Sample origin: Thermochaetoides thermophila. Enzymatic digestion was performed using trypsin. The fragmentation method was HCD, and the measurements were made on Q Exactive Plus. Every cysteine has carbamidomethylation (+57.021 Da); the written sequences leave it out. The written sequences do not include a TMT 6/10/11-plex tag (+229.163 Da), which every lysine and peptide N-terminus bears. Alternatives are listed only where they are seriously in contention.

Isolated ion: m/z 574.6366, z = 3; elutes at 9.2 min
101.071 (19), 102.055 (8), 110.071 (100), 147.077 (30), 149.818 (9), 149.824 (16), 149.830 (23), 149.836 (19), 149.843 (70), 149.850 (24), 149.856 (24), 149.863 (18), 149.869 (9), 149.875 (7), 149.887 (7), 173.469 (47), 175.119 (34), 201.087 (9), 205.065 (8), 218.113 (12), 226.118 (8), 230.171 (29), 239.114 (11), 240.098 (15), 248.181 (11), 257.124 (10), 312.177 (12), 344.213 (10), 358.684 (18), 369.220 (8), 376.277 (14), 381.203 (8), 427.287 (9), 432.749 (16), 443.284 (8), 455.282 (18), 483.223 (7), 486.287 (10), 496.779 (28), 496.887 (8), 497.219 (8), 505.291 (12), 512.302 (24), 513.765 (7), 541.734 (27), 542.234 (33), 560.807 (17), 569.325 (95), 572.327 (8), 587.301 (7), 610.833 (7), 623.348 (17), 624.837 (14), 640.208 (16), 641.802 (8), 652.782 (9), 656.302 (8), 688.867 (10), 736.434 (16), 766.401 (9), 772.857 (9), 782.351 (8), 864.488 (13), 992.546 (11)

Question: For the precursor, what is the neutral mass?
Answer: Using (m/z − 1.00728) × 3, the mass is 1720.888 Da.

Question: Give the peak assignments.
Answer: y1 147.08; y2 218.11; b2 486.29; b3 623.35; b3^2 312.18; b4 736.43; b5 864.49; b5^2 432.75; b6 992.55; b6^2 496.78; b7^2 560.81; b8^2 624.84; b9^2 688.87; y2-NH3 201.09; Imm-Q 101.07; Imm-H 110.07; intact tag 230.17

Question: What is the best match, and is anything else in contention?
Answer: {"QQHIQQQQQQAQ": "99%"}

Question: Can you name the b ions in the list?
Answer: b2, b3, b4, b5, b6, b7, b8 and b9.

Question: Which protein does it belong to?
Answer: Putative specific RNA polymerase II transcription factor (CTHT_0041170, G0SA66, Chaetomium thermophilum), residues 524 to 535.

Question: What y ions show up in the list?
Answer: y1 and y2.

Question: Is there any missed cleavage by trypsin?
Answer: Missed cleavages: none.